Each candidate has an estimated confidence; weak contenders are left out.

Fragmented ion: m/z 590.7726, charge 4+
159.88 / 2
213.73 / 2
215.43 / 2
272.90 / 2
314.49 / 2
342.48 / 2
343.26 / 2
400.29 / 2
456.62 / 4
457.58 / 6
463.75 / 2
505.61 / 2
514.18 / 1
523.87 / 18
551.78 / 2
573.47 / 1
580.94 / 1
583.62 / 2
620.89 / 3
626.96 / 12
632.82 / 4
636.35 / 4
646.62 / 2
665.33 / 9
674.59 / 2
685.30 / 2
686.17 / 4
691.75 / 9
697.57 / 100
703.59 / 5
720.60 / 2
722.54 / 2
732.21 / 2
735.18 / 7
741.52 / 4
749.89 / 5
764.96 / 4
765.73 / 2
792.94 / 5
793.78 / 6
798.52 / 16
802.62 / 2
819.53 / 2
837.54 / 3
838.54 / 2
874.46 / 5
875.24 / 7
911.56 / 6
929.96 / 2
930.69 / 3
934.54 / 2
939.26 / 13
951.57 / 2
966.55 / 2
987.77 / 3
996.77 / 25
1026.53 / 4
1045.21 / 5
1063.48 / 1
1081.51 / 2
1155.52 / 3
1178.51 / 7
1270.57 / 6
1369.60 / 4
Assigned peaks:
  741.52 y5
  798.52 y6 +G
  911.56 y7 +L
  1026.53 y8 +D
  1155.52 y9 +E
  1270.57 y10 +D
  1369.60 y11 +V
  792.94 y13++ +SK
  874.46 y14++ +Y
  939.26 y15++ +E
  996.77 y16++ +D
  1045.21 y17++ +P
  626.96 y10-H2O++
Interpretation: SAIPDEYSKVDEDLGDYC(+57.02)KR (99%)
PTMs: carbamidomethylation on C18; Calculated monoisotopic mass: 2359.0638 Da; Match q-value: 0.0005; Protein: 2',3'-cyclic-nucleotide 3'-phosphodiesterase (CNP, A0A6J0V362); Protein positions: 135-154

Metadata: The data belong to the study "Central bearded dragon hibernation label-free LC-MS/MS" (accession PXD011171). Taxon: Pogona vitticeps. enzyme=trypsin. Analysis was carried out on Orbitrap Fusion Lumos. Fragment tolerance: 0.5 m/z.